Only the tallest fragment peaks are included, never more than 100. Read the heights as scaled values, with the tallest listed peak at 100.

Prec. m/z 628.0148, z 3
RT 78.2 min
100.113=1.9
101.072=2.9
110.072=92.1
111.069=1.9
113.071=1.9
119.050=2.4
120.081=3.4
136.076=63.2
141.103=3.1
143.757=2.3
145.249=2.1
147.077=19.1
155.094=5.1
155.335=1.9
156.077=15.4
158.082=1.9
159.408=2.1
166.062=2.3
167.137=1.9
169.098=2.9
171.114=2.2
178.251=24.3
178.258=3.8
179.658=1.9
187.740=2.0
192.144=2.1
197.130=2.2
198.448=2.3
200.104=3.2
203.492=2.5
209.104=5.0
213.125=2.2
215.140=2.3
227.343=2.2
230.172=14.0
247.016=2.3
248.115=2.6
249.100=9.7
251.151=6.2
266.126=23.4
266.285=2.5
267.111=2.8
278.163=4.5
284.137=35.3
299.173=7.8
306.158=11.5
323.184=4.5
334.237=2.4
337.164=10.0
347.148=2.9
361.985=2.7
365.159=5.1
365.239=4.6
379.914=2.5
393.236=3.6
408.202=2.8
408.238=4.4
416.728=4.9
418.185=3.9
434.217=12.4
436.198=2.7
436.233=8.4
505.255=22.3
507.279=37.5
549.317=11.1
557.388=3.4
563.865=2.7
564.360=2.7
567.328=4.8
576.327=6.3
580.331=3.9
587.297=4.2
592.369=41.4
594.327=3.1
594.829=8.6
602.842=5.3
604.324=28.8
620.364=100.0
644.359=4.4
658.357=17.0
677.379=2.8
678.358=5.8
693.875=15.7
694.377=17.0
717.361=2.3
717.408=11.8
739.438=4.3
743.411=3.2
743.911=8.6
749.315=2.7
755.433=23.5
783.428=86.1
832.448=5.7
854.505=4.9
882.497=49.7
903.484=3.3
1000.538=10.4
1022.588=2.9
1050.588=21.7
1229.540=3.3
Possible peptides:
#1 [TMT6plex]-YGGIYVPAHQAVIHQ (0.99)
Formula: C85[13C]4H133N22[15N]O22 | Calculated mass: 1881.0100 Da | Mass error: +6.7 ppm | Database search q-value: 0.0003 | Protein match: Aconitate hydratase domain protein (Dhaf_1133, B8FZW9) | Taxon: Desulfitobacterium hafniense | Stretches of unproven order: none
Peak labels: 147.08 is y1 +Q, 284.14 is y2 +H, 567.33 is y5 +AVI, 832.45 is y7 +HQ, 416.73 is y7++, 903.48 is y8 +A, 1000.54 is y9 +P, 393.24 is b1 +[TMT6plex]-Y, 507.28 is b3 +GG, 620.36 is b4 +I, 783.43 is b5 +Y, 882.50 is b6 +V, 1050.59 is b8 +PA, 594.33 is b9++ +H, 658.36 is b10++ +Q, 693.88 is b11++ +A, 743.41 is b12++ +V, 266.13 is y2-H2O, 267.11 is y2-NH3, 678.36 is y6-NH3, 365.24 is a1, 592.37 is a4, 755.43 is a5, 854.51 is a6, 1022.59 is a8, 141.10 is internal-PA-CO, 169.10 is internal-PA, 171.11 is internal-GI, 197.13 is internal-VP, 200.10 is internal-QA, 209.10 is internal-AH, 251.15 is internal-IH, 299.17 is internal-QAV, 306.16 is internal-PAH, 337.16 is internal-AHQ, 408.20 is internal-AHQA, 434.22 is internal-PAHQ, 436.23 is internal-HQAV, 505.26 is internal-PAHQA, 604.32 is internal-PAHQAV, 101.07 is imm Q, 110.07 is imm H, 136.08 is imm Y, 230.17 is cleaved tag, 694.38 is b11++ isotope

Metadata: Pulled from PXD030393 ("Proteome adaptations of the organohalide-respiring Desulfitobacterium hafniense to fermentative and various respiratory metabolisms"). This one is from Desulfitobacterium hafniense DCB-2. Experimental condition: strain: DCB-2; material: cells; extract: OFF-Gel peptide fraction; fraction: 10. The protease here was trypsin. Instrument: Orbitrap Fusion Lumos, HCD.